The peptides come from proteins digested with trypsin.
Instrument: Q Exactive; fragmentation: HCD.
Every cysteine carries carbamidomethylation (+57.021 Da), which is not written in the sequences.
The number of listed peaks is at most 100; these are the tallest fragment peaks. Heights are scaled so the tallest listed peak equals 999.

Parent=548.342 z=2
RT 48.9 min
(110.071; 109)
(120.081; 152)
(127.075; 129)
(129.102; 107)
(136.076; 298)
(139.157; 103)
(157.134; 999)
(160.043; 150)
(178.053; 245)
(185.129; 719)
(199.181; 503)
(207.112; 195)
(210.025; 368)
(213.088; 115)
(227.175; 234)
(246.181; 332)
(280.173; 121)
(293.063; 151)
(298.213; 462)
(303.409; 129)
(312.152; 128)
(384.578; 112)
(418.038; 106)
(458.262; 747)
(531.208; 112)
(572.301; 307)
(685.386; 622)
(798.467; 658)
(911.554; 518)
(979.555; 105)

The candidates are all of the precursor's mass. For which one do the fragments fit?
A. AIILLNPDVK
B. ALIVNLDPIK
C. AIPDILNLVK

AIILLNPDVK, choice A. The counts of b and y ions that match are 8 for A, 4 for B and 3 for C.

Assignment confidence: almost certain, 99%
Peak labels:
129.10  y1-H2O
157.13  a2
185.13  b2
199.18  int II-CO
213.09  int PD
227.18  int II
246.18  y2
298.21  b3
458.26  y4
572.30  y5
685.39  y6
798.47  y7
911.55  y8